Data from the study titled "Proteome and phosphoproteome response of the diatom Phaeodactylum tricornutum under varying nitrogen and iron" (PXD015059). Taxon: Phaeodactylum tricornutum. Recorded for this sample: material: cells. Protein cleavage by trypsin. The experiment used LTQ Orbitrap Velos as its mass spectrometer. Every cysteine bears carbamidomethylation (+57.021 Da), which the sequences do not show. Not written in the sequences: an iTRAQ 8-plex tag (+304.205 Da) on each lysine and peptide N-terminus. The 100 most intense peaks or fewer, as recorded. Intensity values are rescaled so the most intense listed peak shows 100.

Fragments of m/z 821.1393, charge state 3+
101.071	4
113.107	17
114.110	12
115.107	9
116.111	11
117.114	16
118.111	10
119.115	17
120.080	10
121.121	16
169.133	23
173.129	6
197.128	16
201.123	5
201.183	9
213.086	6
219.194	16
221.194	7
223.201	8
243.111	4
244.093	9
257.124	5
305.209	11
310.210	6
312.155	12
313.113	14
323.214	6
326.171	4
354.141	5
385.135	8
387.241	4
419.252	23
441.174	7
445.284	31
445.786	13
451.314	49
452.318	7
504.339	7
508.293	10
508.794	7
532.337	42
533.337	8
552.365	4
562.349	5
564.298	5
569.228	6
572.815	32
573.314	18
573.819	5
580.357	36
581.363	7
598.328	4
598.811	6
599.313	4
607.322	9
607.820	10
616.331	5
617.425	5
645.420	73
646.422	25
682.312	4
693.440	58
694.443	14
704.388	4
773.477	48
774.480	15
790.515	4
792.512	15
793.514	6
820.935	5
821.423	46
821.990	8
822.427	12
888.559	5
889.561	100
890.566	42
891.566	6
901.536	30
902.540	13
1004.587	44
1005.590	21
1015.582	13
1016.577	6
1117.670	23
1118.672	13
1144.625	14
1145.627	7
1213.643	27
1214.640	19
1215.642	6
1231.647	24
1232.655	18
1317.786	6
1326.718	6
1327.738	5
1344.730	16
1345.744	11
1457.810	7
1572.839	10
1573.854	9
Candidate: NLIQQNESIIDPVLEK
P(correct): 99%
Alternatives: none
Modifications: only the fixed ones
Elemental formula: C95[13C]14H185N27[15N]2O34
Theoretical neutral mass: 2460.4049 Da
Matched intensity: 79%
Bond coverage: 15 of 15
Source protein: DNA-directed RNA polymerase subunit beta' (rpoC1, A0T0D8)
Location: 479-494
Identified fragments:
- 101.071: immonium Q
- 113.107: reporter
- 114.110: reporter
- 115.107: reporter
- 116.111: reporter
- 117.114: reporter
- 118.111: reporter
- 119.115: reporter
- 121.121: reporter
- 169.133: internal PV-CO
- 173.129: internal SI-CO
- 197.128: internal PV
- 201.123: internal SI
- 213.086: internal DP
- 244.093: internal NE
- 257.124: internal QQ
- 305.209: tag ion
- 310.210: internal PVL
- 312.155: internal DPV
- 326.171: internal IDP
- 419.252: b1
- 445.284: y5(2+)
- 445.786: y5(2+) M+1
- 451.314: y1
- 452.318: y1 M+1
- 504.339: a2
- 532.337: b2
- 533.337: b2 M+1
- 562.349: y2-H2O
- 580.357: y2
- 581.363: y2 M+1
- 617.425: a3
- 645.420: b3
- 646.422: b3 M+1
- 693.440: y3
- 694.443: y3 M+1
- 773.477: b4
- 774.480: b4 M+1
- 792.512: y4
- 793.514: y4 M+1
- 889.561: y5
- 890.566: y5 M+1
- 891.566: y5 M+2
- 901.536: b5
- 902.540: b5 M+1
- 1004.587: y6
- 1005.590: y6 M+1
- 1015.582: b6
- 1016.577: b6 M+1
- 1117.670: y7
- 1118.672: y7 M+1
- 1144.625: b7
- 1145.627: b7 M+1
- 1213.643: b8-H2O
- 1214.640: b8-H2O M+1
- 1215.642: b8-H2O M+2
- 1231.647: b8
- 1232.655: b8 M+1
- 1317.786: y9
- 1326.718: b9-H2O
- 1344.730: b9
- 1345.744: b9 M+1
- 1457.810: b10
- 1572.839: b11
- 1573.854: b11 M+1